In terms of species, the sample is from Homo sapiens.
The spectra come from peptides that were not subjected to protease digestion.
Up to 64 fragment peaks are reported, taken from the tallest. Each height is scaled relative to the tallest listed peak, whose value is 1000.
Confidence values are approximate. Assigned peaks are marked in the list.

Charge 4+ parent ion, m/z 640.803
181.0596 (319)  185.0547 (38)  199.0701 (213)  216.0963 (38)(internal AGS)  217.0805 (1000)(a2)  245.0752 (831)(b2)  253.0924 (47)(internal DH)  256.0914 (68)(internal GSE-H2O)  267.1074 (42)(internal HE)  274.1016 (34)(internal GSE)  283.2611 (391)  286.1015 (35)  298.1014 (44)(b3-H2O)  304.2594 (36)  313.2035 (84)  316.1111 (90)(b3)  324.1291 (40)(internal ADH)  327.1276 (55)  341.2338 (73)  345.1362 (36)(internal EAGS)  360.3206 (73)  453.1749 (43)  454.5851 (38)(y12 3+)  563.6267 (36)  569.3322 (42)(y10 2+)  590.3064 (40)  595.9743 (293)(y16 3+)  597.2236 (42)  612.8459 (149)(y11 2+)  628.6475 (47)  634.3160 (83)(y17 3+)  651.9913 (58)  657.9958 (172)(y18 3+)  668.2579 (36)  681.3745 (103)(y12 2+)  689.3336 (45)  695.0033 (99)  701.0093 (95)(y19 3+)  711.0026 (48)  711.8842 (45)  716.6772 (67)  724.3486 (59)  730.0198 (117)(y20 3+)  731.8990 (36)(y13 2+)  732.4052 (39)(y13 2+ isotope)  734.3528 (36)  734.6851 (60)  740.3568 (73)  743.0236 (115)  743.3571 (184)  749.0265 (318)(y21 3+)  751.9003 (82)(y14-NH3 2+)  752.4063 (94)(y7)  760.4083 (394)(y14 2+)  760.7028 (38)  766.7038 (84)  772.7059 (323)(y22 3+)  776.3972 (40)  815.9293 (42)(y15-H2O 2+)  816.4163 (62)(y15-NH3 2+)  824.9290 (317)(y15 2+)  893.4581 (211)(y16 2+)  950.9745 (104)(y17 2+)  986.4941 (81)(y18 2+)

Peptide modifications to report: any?
No.

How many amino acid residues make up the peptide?
Residue count: 24.

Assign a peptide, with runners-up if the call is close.
DEAGSEADHEGTHSTKRGHAKSRP (prob. 0.99)

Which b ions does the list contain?
b2 and b3.

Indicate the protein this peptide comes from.
Fibrinogen alpha chain (FGA, P02671), residues 605 to 628.

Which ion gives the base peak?
m/z 217.0805 is labelled a2, which refers to the first 2 residues (DE), charge 1+, minus CO.

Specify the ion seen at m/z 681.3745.
m/z 681.3745, ion y12 2+, the last 12 residues (HSTKRGHAKSRP), charge 2+.